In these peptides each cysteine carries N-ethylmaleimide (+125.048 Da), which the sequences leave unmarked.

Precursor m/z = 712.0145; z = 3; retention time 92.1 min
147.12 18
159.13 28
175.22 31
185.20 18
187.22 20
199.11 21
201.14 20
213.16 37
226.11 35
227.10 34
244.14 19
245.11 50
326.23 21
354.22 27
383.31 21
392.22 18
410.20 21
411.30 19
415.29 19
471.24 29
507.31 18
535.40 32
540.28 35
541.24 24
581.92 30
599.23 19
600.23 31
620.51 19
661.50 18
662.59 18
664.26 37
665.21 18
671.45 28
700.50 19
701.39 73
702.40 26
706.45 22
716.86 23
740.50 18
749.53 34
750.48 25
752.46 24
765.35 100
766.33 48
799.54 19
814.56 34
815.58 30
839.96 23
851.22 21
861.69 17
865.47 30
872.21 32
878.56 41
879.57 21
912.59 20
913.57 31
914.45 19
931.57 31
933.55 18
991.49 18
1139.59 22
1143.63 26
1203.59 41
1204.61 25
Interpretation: EDFPQKWPDLLTEM(ox)VNR (prob. 99%)
PTMs: oxidation on M14; Molecular formula: C95H144N24O30S; Theoretical neutral mass: 2133.0201 Da; Share of listed intensity explained: 44%; Observed mass: 2133.022 Da
Peak identities:
- y_6, 765.35
- b_2, 245.11
- y_6 isotope, 766.33
- y_7, 878.56
- y_10, 1203.59
- y_5, 664.26
- y_14 2+, 872.21
- y_4, 535.40
- b_7-H2O, 913.57
- y_1, 175.22
- b_7, 931.57
- y_14 3+, 581.92
- b_4-H2O, 471.24
- Imm-W, 159.13
- b_9, 1143.63
- y_10 isotope, 1204.61
- parent-H2O 3+, 706.45
- y_7 isotope, 879.57
- y_6 2+, 383.31
- b_7-H2O isotope, 914.45
- b_5-H2O, 599.23
- b_3, 392.22
- y_8, 991.49
- y_5 isotope, 665.21

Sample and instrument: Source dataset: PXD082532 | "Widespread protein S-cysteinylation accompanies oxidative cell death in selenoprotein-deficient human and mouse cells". Species listed for the study: Homo sapiens and Mus musculus. The sample: extract: in-gel tryptic digest. For digestion, trypsin was used. Peptides were fragmented with HCD and the spectra were recorded on Orbitrap Fusion Lumos. Fragment masses are of low resolution, good to about 0.5 m/z.